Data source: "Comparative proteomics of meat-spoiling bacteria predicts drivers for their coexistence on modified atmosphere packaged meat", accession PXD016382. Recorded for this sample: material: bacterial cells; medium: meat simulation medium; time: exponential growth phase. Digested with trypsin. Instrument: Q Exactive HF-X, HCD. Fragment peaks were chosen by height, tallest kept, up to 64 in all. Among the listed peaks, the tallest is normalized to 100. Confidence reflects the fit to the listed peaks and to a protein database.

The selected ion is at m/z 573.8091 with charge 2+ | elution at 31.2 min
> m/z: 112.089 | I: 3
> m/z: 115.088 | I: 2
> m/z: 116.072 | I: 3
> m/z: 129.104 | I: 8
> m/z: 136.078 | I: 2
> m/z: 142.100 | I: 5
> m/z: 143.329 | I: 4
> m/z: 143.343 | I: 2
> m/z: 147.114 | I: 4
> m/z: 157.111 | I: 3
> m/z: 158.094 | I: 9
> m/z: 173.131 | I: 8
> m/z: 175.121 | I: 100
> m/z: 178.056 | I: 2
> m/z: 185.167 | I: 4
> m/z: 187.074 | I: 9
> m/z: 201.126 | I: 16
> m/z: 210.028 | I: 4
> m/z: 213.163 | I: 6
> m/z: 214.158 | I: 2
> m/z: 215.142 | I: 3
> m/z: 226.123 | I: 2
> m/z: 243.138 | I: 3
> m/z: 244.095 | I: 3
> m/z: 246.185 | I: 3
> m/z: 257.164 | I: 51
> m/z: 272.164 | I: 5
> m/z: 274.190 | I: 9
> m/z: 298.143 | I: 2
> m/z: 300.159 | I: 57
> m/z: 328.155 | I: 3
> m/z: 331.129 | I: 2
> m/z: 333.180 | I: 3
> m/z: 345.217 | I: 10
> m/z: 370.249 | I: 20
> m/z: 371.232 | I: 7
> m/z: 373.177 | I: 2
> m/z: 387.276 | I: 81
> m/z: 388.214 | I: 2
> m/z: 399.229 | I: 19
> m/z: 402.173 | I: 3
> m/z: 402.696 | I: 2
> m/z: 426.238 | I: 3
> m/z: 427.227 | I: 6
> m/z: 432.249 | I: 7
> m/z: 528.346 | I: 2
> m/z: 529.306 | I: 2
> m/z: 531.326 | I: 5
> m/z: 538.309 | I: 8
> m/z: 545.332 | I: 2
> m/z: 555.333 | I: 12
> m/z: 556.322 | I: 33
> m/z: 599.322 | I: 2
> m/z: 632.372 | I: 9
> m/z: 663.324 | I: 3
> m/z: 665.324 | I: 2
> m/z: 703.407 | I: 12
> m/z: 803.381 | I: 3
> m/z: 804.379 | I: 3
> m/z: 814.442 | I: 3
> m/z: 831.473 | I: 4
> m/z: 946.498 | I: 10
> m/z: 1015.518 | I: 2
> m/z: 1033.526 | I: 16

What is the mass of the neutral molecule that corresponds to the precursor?
It comes to 1145.604 Da, via (m/z − 1.00728) × 2.

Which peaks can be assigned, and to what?
y1 +K 147.114; y3 +PT 345.217; y4 +S 432.249; y5 +L 545.332; y6 +S 632.372; y7 +A 703.407; y8 +Q 831.473; y9 +D 946.498; y10 +S 1033.526; b2 +IS 201.126; y1-H2O 129.104; y8-NH3 814.442; y10-H2O 1015.518; b3-H2O 298.143; a2 173.131

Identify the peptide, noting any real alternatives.
ISDQASLSPTK
Reliability: near certain

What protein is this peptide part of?
Uncharacterized protein (KII88_04475, A0AB35FZ62, Leuconostoc gelidum), residues 78 to 88 (other genes whose proteins hold it: 1).

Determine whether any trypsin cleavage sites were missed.
It has none.